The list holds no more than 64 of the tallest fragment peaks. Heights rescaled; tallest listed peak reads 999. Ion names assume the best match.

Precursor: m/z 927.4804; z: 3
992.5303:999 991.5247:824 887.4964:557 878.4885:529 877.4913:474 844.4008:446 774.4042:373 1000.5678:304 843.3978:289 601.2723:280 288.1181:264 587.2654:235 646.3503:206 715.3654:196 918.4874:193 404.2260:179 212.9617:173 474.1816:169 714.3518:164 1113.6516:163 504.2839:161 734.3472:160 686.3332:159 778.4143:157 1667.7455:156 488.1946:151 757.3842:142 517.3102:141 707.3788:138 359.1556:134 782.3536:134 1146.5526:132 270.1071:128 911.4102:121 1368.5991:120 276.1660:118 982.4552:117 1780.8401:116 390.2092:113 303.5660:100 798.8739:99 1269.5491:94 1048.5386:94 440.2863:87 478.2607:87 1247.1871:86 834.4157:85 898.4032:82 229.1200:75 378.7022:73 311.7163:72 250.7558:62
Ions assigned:
- y2, 276.1660
- y3, 404.2260
- y4, 517.3102
- y5, 646.3503
- y6, 774.4042
- y7, 887.4964
- y8, 1000.5678
- y9, 1113.6516
- y22^2, 1247.1871
- b3, 288.1181
- b4, 359.1556
- b5, 474.1816
- b6, 587.2654
- b7, 686.3332
- b12, 1269.5491
- b14^2, 734.3472
- b15^2, 798.8739
- b16, 1667.7455
- b17, 1780.8401
- y6-NH3, 757.3842
- y6-H2O^2, 378.7022
- b3-H2O, 270.1071
- b9-H2O, 898.4032
Peptide call: (+27.99)-TSAADLVTETDHVVEALILQELQTR
Match probability: 0.85
Modifications: formylation on the N-terminus
Calculated monoisotopic mass: 2779.4240 Da
Mass error: -1.7 ppm
Matched intensity: 39%
Bonds covered: 16 of 24
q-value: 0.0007
Species: Bos taurus
Observed mass: 2779.419 Da
Order taken from the database: T1-A3, T8-H12, T24-R25

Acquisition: The biological source of the sample is Bos taurus. Protein digestion was performed with trypsin. The instrument in this experiment was Q Exactive HF.